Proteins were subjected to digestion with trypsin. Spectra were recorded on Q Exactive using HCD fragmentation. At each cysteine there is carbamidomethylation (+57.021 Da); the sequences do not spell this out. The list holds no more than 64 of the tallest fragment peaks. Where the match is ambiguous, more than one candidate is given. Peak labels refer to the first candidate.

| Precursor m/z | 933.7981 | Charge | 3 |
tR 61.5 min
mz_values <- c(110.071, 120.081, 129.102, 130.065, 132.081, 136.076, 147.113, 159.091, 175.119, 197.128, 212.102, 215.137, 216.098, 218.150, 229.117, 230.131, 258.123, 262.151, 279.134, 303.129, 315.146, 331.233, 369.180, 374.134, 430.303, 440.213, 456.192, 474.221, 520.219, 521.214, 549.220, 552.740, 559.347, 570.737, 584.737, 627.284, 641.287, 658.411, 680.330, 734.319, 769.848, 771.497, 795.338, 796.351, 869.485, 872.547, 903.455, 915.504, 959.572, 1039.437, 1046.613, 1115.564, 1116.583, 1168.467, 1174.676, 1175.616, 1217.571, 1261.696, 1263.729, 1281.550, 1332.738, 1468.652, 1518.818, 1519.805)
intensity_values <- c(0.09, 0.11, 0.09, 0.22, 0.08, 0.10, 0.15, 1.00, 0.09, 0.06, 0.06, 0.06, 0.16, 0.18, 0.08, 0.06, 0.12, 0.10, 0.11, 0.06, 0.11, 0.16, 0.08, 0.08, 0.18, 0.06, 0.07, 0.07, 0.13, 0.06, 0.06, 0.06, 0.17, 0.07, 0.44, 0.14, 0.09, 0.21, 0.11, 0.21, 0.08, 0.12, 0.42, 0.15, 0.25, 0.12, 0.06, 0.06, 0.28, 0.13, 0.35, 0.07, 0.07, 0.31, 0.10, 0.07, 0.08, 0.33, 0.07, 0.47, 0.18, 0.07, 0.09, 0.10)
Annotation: [(110.071, "imm(H)"), (129.102, "y1-H2O"), (147.113, "y1"), (159.091, "imm(W)"), (197.128, "internal TL-H2O"), (215.137, "internal TL"), (216.098, "internal SQ"), (218.150, "y2"), (229.117, "internal VE"), (230.131, "internal WA-CO"), (258.123, "internal WA"), (303.129, "internal SQS"), (315.146, "b3"), (331.233, "y3"), (430.303, "y4"), (520.219, "b9²⁺"), (559.347, "y5"), (584.737, "b10²⁺"), (641.287, "b11²⁺"), (658.411, "y6"), (734.319, "b12²⁺"), (769.848, "b13²⁺"), (771.497, "y7"), (795.338, "b7"), (872.547, "y8"), (959.572, "y9"), (1039.437, "b9"), (1046.613, "y10"), (1168.467, "b10"), (1174.676, "y11"), (1261.696, "y12"), (1281.550, "b11"), (1332.738, "y13"), (1518.818, "y14")]
Candidate: AGWVEHDPM[Oxidation]EIWASQSSTLVEVLAK - very high, 99%
Chemical formula: C125H191N31O40S
Calculated monoisotopic mass: 2798.3585 Da
Share of listed intensity explained: 71%
Cleavages seen: 18 of 24
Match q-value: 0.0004